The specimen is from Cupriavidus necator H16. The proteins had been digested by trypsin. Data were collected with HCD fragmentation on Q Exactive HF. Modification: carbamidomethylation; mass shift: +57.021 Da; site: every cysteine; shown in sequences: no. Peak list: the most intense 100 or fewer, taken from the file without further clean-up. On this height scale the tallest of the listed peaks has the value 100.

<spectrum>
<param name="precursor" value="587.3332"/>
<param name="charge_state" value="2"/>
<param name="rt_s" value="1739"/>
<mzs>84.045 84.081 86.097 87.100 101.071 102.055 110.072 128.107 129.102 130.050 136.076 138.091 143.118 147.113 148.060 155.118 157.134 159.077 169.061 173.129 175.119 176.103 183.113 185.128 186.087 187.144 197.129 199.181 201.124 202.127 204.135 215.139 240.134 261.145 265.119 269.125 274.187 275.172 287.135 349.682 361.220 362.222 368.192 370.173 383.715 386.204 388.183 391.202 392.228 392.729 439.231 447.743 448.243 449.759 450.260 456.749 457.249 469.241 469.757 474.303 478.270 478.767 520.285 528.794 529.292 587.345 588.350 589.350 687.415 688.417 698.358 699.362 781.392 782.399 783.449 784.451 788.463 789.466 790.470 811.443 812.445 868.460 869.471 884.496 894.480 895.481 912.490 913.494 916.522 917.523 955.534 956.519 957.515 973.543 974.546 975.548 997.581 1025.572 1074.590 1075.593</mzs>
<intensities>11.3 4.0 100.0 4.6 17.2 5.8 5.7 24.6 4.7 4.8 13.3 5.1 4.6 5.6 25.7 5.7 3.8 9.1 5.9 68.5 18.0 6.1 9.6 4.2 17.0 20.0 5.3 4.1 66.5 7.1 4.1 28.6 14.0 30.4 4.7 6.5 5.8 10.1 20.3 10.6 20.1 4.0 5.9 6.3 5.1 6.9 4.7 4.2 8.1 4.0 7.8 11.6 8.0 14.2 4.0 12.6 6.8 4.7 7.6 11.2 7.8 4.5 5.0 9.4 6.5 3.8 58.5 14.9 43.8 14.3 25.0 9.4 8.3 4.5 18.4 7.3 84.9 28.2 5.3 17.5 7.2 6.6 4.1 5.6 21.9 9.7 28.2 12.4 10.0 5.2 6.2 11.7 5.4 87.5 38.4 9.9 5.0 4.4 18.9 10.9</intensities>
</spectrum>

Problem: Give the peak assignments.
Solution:
84.045  Imm-Q-NH3
86.097  Imm-L/I
87.100  Imm-L/I M+1
101.071  Imm-Q
159.077  TG internal
173.129  a2
175.119  y1
183.113  b2-H2O
186.087  GQ internal
201.124  b2
202.127  b2 M+1
240.134  b3-H2O
269.125  TGQ-H2O internal
274.187  y2
287.135  TGQ internal
361.220  y3
362.222  y3 M+1
368.192  b4-H2O
386.204  b4
388.183  TGQT internal
449.759  y8-H2O^2
450.260  y8-H2O^2 M+1
469.241  b5-H2O
474.303  y4
478.270  y9-H2O^2
528.794  y10-H2O^2
529.292  y10-H2O^2 M+1
687.415  y6
688.417  y6 M+1
788.463  y7
789.466  y7 M+1
790.470  y7 M+2
916.522  y8
917.523  y8 M+1
955.534  y9-H2O
956.519  y9-NH3
957.515  y9-NH3 M+1
973.543  y9
974.546  y9 M+1
975.548  y9 M+2
1074.590  y10
1075.593  y10 M+1

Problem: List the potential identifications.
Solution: VTGQTVNLSVR
Assignment confidence: 99%

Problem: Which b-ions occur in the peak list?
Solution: b2 and b4.